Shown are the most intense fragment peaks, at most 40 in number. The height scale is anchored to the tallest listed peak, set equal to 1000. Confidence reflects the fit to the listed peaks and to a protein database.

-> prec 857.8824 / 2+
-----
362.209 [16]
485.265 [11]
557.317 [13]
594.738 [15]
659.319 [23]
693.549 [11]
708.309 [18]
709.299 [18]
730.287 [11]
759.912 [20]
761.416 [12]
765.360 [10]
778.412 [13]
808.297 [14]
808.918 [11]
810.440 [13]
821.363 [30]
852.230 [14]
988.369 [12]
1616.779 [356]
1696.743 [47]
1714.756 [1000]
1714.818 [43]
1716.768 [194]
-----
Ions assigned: [(557.317, "y4"), (594.738, "y9++"), (659.319, "y12-H3PO4++"), (708.309, "y12++"), (821.363, "y6"), (988.369, "y7"), (1714.756, "precursor")]
Best candidate: GEIGGLSLS[Phospho]PS[Phospho]PERR
Probability: 0.85
Next best: GEIGGLS[Phospho]LSPS[Phospho]PERR - 0.05
Formula: C65H113N21O29P2
Monoisotopic mass: 1713.7488 Da
Precursor error: +0.8 ppm
Share of listed intensity explained: 58%
Bonds covered: 5 of 14
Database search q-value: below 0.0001
Order not shown by the fragments: G1-I3, G4-L6, S7-L8, P10-S11, P12-R15

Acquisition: Organism(s): Homo sapiens. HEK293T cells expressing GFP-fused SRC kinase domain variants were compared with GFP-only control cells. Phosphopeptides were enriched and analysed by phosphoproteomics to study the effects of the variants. Recorded for this sample: strain: HEK293T; material: cell lysate; extract: TiO2 phosphopeptide enrichment; genotype: GFP only (control). Digestion enzyme: trypsin.